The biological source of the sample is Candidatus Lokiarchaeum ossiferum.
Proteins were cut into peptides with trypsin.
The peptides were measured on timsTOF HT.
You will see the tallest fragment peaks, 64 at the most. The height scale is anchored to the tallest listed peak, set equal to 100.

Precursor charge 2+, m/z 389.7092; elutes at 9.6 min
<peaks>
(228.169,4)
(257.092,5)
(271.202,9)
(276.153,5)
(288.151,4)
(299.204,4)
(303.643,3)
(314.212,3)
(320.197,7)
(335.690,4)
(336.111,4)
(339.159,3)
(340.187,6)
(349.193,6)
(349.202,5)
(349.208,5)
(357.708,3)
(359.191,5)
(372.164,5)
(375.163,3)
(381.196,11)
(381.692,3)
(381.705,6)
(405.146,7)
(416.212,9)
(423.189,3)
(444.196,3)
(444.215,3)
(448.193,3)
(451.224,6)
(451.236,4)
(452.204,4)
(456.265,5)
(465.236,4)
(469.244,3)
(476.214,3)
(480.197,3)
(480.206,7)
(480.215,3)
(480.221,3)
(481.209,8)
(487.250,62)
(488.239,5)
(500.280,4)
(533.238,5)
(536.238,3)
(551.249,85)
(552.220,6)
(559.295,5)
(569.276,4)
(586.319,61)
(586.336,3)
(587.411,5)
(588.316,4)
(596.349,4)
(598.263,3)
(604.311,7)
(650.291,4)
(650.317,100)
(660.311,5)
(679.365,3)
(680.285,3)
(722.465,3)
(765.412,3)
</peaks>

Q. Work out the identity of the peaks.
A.
276.15,y2 +EK
423.19,y3 +M[Oxidation]
480.22,y4 +G
551.25,y5 +A
650.32,y6 +V
228.17,b2 +KV
299.20,b3 +A
359.19,y3-CH4SO
416.21,y4-CH4SO
487.25,y5-CH4SO
533.24,y5-H2O
586.32,y6-CH4SO
357.71,precursor-CH4SO²⁺
381.20,precursor-NH3²⁺

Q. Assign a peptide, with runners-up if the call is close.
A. {"KVAGM[Oxidation]EK": "98%"}

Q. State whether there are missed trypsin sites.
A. 1, located after K1.

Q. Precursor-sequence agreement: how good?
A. Error in ppm: -2.1 (calculated m/z 389.7100).

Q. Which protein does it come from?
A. Actin, cytoplasmic 2 (NEF87_003313, A0ABY6HUK8), residues 235 to 241.